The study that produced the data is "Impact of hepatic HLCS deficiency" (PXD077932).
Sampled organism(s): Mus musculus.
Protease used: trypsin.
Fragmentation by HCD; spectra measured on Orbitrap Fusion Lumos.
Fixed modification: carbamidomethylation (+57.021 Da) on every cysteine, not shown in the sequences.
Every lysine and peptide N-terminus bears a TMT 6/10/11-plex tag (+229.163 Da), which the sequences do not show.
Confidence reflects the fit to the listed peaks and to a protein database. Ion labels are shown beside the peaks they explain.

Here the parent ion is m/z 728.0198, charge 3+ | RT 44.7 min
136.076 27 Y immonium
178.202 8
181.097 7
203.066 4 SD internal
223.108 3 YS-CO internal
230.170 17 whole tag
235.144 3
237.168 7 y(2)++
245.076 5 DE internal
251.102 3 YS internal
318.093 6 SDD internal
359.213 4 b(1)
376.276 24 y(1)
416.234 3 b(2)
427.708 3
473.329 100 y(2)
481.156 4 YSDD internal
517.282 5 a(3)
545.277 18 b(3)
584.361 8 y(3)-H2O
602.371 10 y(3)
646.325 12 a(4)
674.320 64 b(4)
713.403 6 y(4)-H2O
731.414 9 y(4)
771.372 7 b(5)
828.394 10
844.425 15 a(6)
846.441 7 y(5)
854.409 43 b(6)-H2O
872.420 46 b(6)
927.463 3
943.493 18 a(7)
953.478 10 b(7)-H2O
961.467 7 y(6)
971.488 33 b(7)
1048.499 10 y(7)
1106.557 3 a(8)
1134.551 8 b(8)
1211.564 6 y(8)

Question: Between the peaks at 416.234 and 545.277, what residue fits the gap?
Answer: Here the gap is 129.043, a match for glutamate (E) with its residue mass of 129.043.

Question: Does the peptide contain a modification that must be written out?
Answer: No modifications to list.

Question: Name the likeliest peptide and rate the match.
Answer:
1) EGEEPTVYSDDEEPK	99%

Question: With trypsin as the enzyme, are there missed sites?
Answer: Missed sites: 0.